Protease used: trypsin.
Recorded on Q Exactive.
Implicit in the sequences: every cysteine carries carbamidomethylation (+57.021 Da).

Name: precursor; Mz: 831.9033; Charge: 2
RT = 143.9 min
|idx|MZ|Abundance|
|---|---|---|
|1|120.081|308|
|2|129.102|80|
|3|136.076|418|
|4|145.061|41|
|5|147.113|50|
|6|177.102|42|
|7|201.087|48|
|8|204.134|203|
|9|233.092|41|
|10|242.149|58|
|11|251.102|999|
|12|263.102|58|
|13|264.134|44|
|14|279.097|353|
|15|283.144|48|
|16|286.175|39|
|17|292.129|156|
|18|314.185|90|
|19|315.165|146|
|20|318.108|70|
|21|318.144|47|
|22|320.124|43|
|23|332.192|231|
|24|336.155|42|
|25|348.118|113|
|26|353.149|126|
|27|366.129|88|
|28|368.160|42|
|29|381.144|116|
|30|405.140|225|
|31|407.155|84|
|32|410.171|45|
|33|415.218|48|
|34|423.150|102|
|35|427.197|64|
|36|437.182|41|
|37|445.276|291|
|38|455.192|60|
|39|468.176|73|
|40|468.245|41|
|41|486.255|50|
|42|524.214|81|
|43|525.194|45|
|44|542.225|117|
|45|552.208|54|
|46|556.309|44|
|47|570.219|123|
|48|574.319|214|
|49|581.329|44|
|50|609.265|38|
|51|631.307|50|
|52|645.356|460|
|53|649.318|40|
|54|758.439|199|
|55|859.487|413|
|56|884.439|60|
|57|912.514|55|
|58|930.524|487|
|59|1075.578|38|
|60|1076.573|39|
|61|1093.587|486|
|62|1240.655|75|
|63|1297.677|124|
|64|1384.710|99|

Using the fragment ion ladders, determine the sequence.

In neutral form, the 2+ precursor at m/z 831.9033 has a mass of 1661.792 Da.

y ions, from the C-terminus, starting at water plus a proton (19.018):
y1 147.113: +128.095 = K
y2 204.134: +57.021 = G
y3 332.192: +128.058 = Q
y4 445.276: +113.084 = L/I
y5 574.319: +129.043 = E
y6 645.356: +71.037 = A
y7 758.439: +113.083 = L/I
y8 859.487: +101.048 = T
y9 930.524: +71.037 = A
y10 1093.587: +163.063 = Y
y11 1240.655: +147.068 = F
y12 1297.677: +57.022 = G
y13 1384.710: +87.033 = S
Final y -> MH+: 278.09 = tentatively D + Y, or F + M, or M + M(+15.99), order unknown

The b series is read from the N-terminus and starts from a proton (1.007):
b2 279.097: +278.090 = tentatively D + Y, or F + M, or M + M(+15.99), order unknown
b3 366.129: +87.032 = S
b4 423.150: +57.021 = G
b5 570.219: +147.069 = F

These singly charged ions give only part of the sequence: <gap 278.090>SGFYATLAELQGK. Any L could be I.

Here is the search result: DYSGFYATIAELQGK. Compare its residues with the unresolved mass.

278.090 = DY (calculated 278.090)
Its calculated mass is 1661.794 Da, and the precursor gives 1661.792.

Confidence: 0.99
Ions assigned:
y1	147.113
y2	204.134
y3	332.192
y4	445.276
y5	574.319
y6	645.356
y7	758.439
y8	859.487
y9	930.524
y10	1093.587
y11	1240.655
y12	1297.677
y13	1384.710
b2	279.097
b3	366.129
b4	423.150
b5	570.219
y1-18	129.102
y3-17	315.165
y5-18	556.309
y9-18	912.514
y10-18	1075.578
b3-18	348.118
b4-18	405.140
b5-18	552.208
a2	251.102
a5	542.225
int. SG	145.061
int. AE	201.087
int. LQ	242.149
int. ATI	286.175
int. SGF	292.129
int. YAT-18	318.144
int. YAT	336.155
int. GFY	368.160
int. TIAE	415.218
int. YSGF	455.192
immonium F	120.081
immonium Y	136.076
y10-18 isotope	1076.573